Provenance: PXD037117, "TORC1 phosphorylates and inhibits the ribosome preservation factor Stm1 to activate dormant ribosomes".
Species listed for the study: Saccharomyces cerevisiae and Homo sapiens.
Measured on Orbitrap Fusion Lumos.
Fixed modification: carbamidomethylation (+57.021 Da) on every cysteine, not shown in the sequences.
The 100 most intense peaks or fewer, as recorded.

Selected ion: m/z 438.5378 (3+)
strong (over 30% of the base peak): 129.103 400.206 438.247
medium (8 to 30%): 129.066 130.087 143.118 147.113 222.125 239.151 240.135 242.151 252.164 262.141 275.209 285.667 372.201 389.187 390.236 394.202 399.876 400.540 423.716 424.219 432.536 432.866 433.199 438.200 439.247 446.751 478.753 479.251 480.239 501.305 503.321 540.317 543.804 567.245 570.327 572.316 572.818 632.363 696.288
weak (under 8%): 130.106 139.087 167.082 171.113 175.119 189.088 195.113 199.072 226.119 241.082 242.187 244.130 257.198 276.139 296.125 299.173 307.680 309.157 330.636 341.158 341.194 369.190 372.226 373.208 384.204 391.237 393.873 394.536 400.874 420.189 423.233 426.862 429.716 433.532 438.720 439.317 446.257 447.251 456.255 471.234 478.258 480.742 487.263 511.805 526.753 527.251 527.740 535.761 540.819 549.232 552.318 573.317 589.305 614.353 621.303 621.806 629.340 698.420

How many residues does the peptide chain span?
Residues: 10.

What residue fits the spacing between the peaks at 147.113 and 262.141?
The gap amounts to 115.028; the matching residue is aspartate (D) at residue mass 115.027.

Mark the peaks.
147.113 is y1; 262.141 is y2; 390.236 is y3; 503.321 is y4; 252.164 is y4²⁺; 632.363 is y5; 129.103 is y1-H2O; 130.087 is y1-NH3; 244.130 is y2-H2O; 372.226 is y3-H2O; 373.208 is y3-NH3; 614.353 is y5-H2O; 307.680 is y5-H2O²⁺; 372.201 is y6-H2O²⁺; 480.239 is y8-H3PO4²⁺; 239.151 is b2-H2O; 240.135 is b2-NH3; 432.536 is precursor-H2O³⁺; 432.866 is precursor-NH3³⁺; 130.106 is y1-H2O iso1; 391.237 is y3 iso1; 433.199 is precursor-NH3³⁺ iso1; 433.532 is precursor-NH3³⁺ iso2; 480.742 is y8-H3PO4²⁺ iso1

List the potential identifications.
QKS(+79.97)EEELKDK (0.99)

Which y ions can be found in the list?
y1, y2, y3, y4 and y5.

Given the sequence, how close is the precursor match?
The deviation from the calculated m/z of 438.5377 is +0.3 ppm.

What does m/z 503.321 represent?
At m/z 503.321: y4, corresponding to the last 4 residues (LKDK), charge 1+.